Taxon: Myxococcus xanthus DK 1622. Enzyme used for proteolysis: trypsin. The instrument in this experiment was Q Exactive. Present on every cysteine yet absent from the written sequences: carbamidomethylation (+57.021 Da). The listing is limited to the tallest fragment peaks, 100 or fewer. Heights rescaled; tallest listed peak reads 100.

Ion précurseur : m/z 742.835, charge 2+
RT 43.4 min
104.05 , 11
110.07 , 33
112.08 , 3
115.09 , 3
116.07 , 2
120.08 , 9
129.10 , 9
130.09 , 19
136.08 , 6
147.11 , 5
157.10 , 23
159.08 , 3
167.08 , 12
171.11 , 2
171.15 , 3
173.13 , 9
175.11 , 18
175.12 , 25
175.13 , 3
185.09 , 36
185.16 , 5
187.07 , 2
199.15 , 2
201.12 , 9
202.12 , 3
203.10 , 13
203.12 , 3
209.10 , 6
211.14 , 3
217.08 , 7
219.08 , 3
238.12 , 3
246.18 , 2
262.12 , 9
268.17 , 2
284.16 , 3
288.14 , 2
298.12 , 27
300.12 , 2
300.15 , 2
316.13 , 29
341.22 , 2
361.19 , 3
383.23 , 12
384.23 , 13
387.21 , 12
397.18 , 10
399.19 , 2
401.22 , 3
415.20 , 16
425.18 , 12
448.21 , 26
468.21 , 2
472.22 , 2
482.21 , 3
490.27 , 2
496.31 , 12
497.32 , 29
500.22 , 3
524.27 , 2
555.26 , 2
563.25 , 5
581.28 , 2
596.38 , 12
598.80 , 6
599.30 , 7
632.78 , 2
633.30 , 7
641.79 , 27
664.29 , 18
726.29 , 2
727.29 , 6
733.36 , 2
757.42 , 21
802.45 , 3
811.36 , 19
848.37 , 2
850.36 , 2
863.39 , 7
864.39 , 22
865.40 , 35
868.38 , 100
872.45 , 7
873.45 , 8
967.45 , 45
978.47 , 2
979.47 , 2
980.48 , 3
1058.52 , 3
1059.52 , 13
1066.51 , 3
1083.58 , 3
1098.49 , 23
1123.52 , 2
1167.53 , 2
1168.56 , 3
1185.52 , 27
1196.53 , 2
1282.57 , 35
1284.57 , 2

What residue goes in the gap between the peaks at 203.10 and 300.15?
Here the gap is 97.05, a match for proline (P) with its residue mass of 97.05.

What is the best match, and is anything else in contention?
TTPSMVGFTDSGER
Reliability: probable, 90%
Alternatives: n/a

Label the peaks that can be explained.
[(175.12, "y1+"), (361.19, "y3+"), (448.21, "y4+"), (563.25, "y5+"), (664.29, "y6+"), (811.36, "y7+"), (868.38, "y8+"), (967.45, "y9+"), (1098.49, "y10+"), (1185.52, "y11+"), (1282.57, "y12+"), (641.79, "y12++"), (203.10, "b2+"), (300.15, "b3+"), (850.36, "y8-H2O+"), (632.78, "y12-H2O++"), (185.09, "b2-H2O+"), (500.22, "b5-H2O+"), (175.11, "a2+"), (129.10, "int. VG-CO"), (157.10, "int. VG"), (159.08, "int. GE-CO"), (187.07, "int. GE"), (217.08, "int. TD"), (219.08, "int. SM"), (288.14, "int. MVG"), (298.12, "int. PSM-H2O"), (316.13, "int. PSM"), (415.20, "int. PSMV"), (472.22, "int. PSMVG"), (104.05, "immonium M"), (120.08, "immonium F")]

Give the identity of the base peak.
Assignment for m/z 868.38: y8+, i.e. the last 8 residues (GFTDSGER), charge 1+.

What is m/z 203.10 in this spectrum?
Peak at m/z 203.10, assigned b2+: the first 2 residues (TT), charge 1+.

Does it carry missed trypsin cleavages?
Zero missed sites.